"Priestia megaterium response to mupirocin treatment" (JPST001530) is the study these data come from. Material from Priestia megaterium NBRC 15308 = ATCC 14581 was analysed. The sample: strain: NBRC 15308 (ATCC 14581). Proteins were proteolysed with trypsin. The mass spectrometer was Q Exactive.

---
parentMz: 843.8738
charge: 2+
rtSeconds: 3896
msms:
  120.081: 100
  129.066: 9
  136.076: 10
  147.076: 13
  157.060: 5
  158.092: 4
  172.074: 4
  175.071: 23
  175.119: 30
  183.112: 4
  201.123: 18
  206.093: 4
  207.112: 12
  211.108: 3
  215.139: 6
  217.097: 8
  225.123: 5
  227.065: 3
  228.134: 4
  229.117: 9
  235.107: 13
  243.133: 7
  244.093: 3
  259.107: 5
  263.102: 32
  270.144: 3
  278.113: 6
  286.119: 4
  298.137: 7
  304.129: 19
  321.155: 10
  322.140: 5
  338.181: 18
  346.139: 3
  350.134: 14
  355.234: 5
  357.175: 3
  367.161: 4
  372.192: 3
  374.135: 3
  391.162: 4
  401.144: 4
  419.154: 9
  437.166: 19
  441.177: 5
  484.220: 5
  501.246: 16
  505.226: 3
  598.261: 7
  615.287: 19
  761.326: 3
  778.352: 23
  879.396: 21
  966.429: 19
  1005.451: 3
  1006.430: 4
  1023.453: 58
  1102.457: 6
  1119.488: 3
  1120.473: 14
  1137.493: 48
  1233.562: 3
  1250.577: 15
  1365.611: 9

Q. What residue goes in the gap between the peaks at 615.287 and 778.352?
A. gap=163.065; residue=tyrosine (Y); residue mass=163.063

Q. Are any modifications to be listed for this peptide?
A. None.

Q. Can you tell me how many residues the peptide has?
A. It has 14 residues.

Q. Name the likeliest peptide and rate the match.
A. SSFDLNGSTYNYYR (almost certain, 99%)

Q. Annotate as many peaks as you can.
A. {"120.081": "Imm-F", "1023.453": "y8", "1137.493": "y9", "263.102": "internal FD", "175.119": "y1", "175.071": "b2", "778.352": "y5", "879.396": "y6", "966.429": "y7", "437.166": "b4", "615.287": "y4", "304.129": "b3-H2O", "338.181": "y2", "201.123": "internal DL-CO", "501.246": "y3", "1250.577": "y10", "350.134": "internal SFD", "1120.473": "y9-NH3", "235.107": "internal SF", "147.076": "a2", "207.112": "internal SF-CO", "321.155": "y2-NH3", "136.076": "Imm-Y", "419.154": "b4-H2O", "229.117": "internal DL", "1365.611": "y11", "217.097": "internal SF-H2O", "598.261": "y4-NH3", "278.113": "internal YN", "484.220": "y3-NH3", "441.177": "internal YNY", "157.060": "b2-H2O", "322.140": "b3", "158.092": "y1-NH3", "1006.430": "y8-NH3", "228.134": "internal LN", "761.326": "y5-NH3", "1005.451": "y8-H2O", "1233.562": "y10-NH3", "1119.488": "y9-H2O"}

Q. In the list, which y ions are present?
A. y1, y2, y3, y4, y5, y6, y7, y8, y9, y10 and y11.

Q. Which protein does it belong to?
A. Aconitate hydratase (acnA, A0A0B6AKJ4), residues 11 to 24.

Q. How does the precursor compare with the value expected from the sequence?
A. The calculated value is m/z 843.8734, and the resulting error is +0.5 ppm.